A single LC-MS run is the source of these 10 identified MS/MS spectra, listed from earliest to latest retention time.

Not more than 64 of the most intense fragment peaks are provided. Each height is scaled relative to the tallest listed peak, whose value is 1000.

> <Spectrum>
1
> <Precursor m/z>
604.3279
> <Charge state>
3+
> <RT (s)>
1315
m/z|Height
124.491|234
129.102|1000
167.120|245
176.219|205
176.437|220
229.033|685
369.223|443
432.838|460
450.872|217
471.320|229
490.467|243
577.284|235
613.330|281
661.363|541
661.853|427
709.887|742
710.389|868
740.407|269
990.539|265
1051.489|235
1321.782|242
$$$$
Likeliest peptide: KYTPPPHHIGKGEPRP - 0.90
Elemental formula: C83H127N25O21
Cleavages seen: 5 of 15
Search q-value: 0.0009
Source protein: NADH dehydrogenase [ubiquinone] iron-sulfur protein 5 (NDUFS5, O43920)
Species: Homo sapiens
Labelled peaks:
y3 369.22
y7 740.41
y9 990.54
y12++ 661.36
y13++ 709.89
y13++ isotope 710.39

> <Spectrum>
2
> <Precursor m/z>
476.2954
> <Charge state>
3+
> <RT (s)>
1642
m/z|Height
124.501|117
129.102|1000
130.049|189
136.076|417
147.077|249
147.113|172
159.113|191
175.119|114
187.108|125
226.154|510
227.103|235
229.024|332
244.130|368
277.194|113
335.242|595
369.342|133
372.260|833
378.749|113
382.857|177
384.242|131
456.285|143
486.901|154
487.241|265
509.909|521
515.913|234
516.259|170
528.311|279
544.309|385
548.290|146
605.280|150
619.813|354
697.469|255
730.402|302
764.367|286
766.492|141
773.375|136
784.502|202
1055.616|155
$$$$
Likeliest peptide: KLRSIVSVGDPKK - 0.90
Elemental formula: C63H115N19O18
Cleavages seen: 5 of 12
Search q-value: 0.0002
Labelled peaks:
y1 147.11
y3 372.26
y5 544.31
y7 730.40
b6 697.47
b7 784.50
b10 1055.62
b10++ 528.31
y1-H2O 129.10
b7-H2O 766.49
b7-NH3++ 384.24
int(SVG) 244.13

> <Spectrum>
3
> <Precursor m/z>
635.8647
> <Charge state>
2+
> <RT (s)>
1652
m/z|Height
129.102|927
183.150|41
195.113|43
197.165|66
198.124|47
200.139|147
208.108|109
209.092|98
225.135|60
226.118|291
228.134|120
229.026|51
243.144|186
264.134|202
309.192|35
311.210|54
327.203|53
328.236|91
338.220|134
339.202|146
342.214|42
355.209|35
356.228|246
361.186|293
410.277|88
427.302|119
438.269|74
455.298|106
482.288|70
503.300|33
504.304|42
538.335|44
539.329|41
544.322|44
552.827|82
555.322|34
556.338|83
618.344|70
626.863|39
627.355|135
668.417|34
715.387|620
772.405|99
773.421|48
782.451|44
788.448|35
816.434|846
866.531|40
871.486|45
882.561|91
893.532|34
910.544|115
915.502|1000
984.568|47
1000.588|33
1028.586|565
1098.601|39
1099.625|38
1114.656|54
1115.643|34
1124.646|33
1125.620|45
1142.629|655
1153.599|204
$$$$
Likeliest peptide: KNLVELAELEL - 0.90
Elemental formula: C57H99N13O19
Cleavages seen: 4 of 10
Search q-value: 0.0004
Source protein: Sorting nexin-6 (SNX6, Q9UNH7)
Species: Homo sapiens
Labelled peaks:
y7 816.43
y8 915.50
y9 1028.59
y10 1142.63
b2 243.14
b3 356.23
b4 455.30
b2-H2O 225.14
b2-NH3 226.12
b3-H2O 338.22
b3-NH3 339.20
b4-NH3 438.27
a3 328.24
a4 427.30
p-H2O++ 626.86
p-NH3++ 627.36
int(NL-CO) 200.14
int(NL) 228.13
int(NLV) 327.20

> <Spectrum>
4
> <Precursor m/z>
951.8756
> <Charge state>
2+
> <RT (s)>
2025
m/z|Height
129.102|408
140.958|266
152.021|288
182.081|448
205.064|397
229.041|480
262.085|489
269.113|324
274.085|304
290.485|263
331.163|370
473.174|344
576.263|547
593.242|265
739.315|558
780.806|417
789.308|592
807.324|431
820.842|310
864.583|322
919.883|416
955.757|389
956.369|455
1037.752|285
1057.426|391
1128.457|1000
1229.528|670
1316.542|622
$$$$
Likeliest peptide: KSDSGTYGC[Carbamidomethyl]TATSNM[Oxidation]GSY - 0.99
Elemental formula: C75H115N21O33S2
Cleavages seen: 12 of 17
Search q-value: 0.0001
Source protein: Cell adhesion molecule 3 (CADM3, Q8N126)
Species: Homo sapiens
Labelled peaks:
y1 182.08
y2 269.11
y4 473.17
b3 331.16
b6 576.26
b7 739.32
b9 956.37
b10 1057.43
b11 1128.46
b12 1229.53
b13 1316.54
b15++ 789.31
b15-NH3++ 780.81
p-CH4SO++ 919.88
int(M[Oxidation]G) 205.06
int(C[Carbamidomethyl]T) 262.09

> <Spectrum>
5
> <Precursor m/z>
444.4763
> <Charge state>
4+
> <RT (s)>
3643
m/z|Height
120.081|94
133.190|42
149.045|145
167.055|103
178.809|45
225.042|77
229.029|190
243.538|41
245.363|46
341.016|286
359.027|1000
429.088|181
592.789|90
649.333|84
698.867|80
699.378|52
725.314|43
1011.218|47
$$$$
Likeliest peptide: KYREWHHFLVVNM[Oxidation] - 0.90
Elemental formula: C83H119N23O19S
Cleavages seen: 3 of 12
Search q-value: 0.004
Source protein: Phosphatidylethanolamine-binding protein 1 (PEBP1, P30086)
Species: Homo sapiens
Labelled peaks:
b8++ 592.79
b9++ 649.33
b10++ 698.87
imm F 120.08

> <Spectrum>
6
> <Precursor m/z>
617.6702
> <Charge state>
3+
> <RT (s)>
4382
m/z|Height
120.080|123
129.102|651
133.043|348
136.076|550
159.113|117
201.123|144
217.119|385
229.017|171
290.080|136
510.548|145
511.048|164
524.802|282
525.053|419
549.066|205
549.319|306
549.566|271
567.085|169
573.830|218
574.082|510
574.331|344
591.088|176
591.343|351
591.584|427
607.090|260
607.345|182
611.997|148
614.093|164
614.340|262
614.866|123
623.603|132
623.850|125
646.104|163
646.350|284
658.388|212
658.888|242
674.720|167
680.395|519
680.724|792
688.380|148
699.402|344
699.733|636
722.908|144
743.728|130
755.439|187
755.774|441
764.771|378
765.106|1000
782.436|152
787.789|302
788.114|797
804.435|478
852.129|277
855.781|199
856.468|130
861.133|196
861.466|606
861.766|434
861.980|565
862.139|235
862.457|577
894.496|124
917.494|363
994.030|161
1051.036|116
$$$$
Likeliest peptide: KDYESASLTEVRALLR - 0.90
Elemental formula: C80H135N23O27
Cleavages seen: 4 of 15
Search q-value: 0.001
Source protein: Alpha-actinin-2 (ACTN2, P35609)
Species: Homo sapiens
Labelled peaks:
y11++ 614.87
y12++ 658.39
y13++ 722.91
y14++ 804.44
p-NH3+++ 612.00
imm Y 136.08
y12++ isotope 658.89

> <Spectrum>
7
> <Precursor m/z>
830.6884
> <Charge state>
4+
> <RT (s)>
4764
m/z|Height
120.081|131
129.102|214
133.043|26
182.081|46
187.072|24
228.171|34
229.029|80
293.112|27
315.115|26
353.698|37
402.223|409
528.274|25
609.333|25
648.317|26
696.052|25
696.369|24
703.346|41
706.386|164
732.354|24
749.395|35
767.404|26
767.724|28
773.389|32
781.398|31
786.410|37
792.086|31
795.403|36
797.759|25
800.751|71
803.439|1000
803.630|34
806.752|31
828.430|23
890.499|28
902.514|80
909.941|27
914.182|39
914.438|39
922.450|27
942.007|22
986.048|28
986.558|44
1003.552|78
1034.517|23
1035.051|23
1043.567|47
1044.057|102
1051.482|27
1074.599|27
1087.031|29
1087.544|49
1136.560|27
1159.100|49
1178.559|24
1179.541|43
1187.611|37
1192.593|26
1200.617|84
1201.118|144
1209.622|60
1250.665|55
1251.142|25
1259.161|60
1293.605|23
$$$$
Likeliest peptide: KVTLEYRPVIDKTLNEADC[Carbamidomethyl]ATVPPAIRSY - 0.90
Elemental formula: C147H239N39O46S
Cleavages seen: 11 of 28
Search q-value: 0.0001
Source protein: Succinate dehydrogenase [ubiquinone] flavoprotein subunit, mitochondrial (SDHA, P31040)
Species: Homo sapiens
Labelled peaks:
y1 182.08
y5 609.33
y6 706.39
y6++ 353.70
y7 803.44
y7++ 402.22
y8 902.51
y9 1003.55
y10 1074.60
b2 228.17
b7 890.50
b17++ 986.05
b18++ 1043.57
b18+++ 696.05
b19+++ 749.40
b20++ 1159.10
b21++ 1209.62
b21+++ 806.75
b22++ 1259.16
y7-NH3 786.41
b16-NH3++ 942.01
b18-NH3++ 1035.05
b21-H2O++ 1200.62
b21-NH3++ 1201.12
b22-NH3++ 1250.67
int(AD) 187.07
int(EY) 293.11
imm C(cam) 133.04
b17++ isotope 986.56

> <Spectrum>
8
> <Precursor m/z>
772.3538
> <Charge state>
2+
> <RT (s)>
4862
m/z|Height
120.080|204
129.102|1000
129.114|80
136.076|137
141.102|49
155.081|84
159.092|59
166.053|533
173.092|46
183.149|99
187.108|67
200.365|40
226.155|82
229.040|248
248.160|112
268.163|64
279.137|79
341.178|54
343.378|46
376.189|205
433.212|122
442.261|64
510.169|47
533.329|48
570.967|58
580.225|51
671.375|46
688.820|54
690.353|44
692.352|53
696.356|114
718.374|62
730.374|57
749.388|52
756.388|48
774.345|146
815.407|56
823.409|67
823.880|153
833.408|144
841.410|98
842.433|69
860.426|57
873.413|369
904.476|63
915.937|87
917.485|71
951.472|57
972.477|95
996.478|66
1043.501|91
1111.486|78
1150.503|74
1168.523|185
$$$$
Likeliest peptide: KVDVEFDYDGPLM[Oxidation] - 0.99
Elemental formula: C69H102N14O24S
Cleavages seen: 8 of 12
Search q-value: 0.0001
Source protein: 4-aminobutyrate aminotransferase, mitochondrial (ABAT, P80404)
Species: Homo sapiens
Labelled peaks:
y1 166.05
y2 279.14
y3 376.19
y4 433.21
b4 442.26
b6 718.37
b7 833.41
b8 996.48
b9 1111.49
b10 1168.52
b7-H2O 815.41
b10-H2O 1150.50
int(GPL) 268.16
imm F 120.08
imm Y 136.08

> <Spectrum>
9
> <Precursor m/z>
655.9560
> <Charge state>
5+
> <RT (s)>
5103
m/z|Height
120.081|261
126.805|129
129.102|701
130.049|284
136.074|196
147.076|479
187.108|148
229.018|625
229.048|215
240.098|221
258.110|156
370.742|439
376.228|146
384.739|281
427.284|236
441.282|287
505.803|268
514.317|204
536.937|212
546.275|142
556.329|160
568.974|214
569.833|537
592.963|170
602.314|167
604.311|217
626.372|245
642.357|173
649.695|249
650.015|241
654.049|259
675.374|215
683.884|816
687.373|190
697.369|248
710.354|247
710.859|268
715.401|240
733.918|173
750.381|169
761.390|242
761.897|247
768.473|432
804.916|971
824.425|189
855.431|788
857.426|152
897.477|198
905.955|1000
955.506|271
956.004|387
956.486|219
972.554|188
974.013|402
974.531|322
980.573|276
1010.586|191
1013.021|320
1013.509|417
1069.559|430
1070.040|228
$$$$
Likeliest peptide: KRIQEIIEQLDVTTSEYEKEKLNERLA - 0.90
Elemental formula: C142H239N39O49
Cleavages seen: 12 of 26
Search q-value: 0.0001
Source protein: 60 kDa heat shock protein, mitochondrial (HSPD1, P10809)
Species: Homo sapiens
Labelled peaks:
y6 715.40
y8 972.55
y12++ 761.39
y13++ 804.92
y13+++ 536.94
y14++ 855.43
y15++ 905.96
y15+++ 604.31
y16++ 955.51
y17++ 1013.02
y18++ 1069.56
b6 768.47
b6++ 384.74
b7++ 441.28
b8 1010.59
b8++ 505.80
b9++ 569.83
b10++ 626.37
b11++ 683.88
b6-NH3++ 376.23
b11-NH3++ 675.37
int(QE-H2O) 240.10
int(QE) 258.11
imm Y 136.07
y12++ isotope 761.90
y16++ isotope 956.00

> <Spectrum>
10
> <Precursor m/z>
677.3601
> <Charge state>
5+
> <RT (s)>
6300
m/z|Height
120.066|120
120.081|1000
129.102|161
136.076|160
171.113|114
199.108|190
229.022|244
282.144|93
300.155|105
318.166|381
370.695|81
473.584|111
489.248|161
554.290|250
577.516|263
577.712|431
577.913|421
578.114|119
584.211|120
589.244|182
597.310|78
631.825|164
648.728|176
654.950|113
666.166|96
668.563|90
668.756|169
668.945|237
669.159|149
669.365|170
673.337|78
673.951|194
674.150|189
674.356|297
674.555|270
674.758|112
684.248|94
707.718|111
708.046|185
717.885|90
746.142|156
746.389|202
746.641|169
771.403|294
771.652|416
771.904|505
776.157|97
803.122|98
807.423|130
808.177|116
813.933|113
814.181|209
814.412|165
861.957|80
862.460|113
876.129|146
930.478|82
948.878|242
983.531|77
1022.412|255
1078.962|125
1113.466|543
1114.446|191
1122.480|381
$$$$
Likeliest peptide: [Acetyl]-AGLTDLQRLQARVEELERWVYGPGGARGSR - 0.90
Elemental formula: C146H236N48O45
Cleavages seen: 8 of 29
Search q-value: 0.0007
Source protein: Dynactin subunit 3 (DCTN3, O75935)
Species: Homo sapiens
Labelled peaks:
y9 814.41
y10++ 489.25
y12++ 631.83
y13+++ 473.58
y15+++ 554.29
y16+++ 597.31
y18+++ 673.34
b15++ 861.96
b18+++ 707.72
b22+++ 876.13
y8-NH3++ 370.70
p-NH3^5 673.95
imm Y 136.08
p-NH3^5 isotope 674.15
p-NH3^5 2nd isotope 674.36
p-NH3^5 3rd isotope 674.56
b18+++ isotope 708.05
b15++ isotope 862.46

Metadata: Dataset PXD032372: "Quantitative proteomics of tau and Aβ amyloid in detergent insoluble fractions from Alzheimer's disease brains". Species sampled: Homo sapiens. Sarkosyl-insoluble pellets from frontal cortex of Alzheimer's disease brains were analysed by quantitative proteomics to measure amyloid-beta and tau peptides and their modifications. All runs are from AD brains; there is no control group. Conditions of this sample: material: frontal cortex; clinical group: Alzheimer's disease. Proteins were cut into peptides with Lys-N. These are HCD spectra acquired on Orbitrap Eclipse.